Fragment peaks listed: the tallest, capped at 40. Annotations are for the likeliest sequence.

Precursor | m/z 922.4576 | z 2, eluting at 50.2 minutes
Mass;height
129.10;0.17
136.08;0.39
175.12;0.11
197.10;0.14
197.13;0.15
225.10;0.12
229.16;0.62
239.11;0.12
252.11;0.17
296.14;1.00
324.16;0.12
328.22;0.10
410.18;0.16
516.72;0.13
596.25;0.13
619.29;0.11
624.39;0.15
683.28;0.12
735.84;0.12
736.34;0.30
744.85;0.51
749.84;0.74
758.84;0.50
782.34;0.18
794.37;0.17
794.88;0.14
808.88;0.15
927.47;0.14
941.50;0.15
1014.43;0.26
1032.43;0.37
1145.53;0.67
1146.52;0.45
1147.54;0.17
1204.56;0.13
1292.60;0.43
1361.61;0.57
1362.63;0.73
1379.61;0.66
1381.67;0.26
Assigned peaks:
229.16 → y2 +PL
328.22 → y3 +V
296.14 → b2 +TH[Carbamidomethyl]
410.18 → b3 +N
596.25 → b5 +GE
683.28 → b6 +S
782.34 → b7 +V
1032.43 → b9 +SY
516.72 → b9(2+)
1145.53 → b10 +L
1292.60 → b11 +F
1379.61 → b12 +S
758.84 → b13(2+) +H
1014.43 → b9-H2O
1361.61 → b12-H2O
749.84 → b13-H2O(2+)
197.10 → int. SH-CO
197.13 → int. VP
225.10 → int. SH
324.16 → int. SHV
136.08 → imm(Y)
1362.63 → b12-H2O isotope
Proposed peptide: TH[Carbamidomethyl]NGESVSYLFSHVPL, 50% or [Carbamidomethyl]-THNGESVSYLFSHVPL, 20%

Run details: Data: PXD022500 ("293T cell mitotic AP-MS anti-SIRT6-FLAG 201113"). The sample is from Homo sapiens. Conditions of this sample: strain: HEK293T; material: cells; treatment: paclitaxel (mitotic arrest); time: mitosis; medium: DMEM with 10% fetal bovine serum; extract: anti-FLAG immunoprecipitation, in-gel digest. Proteins were proteolysed with trypsin. Instrument = Q Exactive HF; fragmentation = HCD.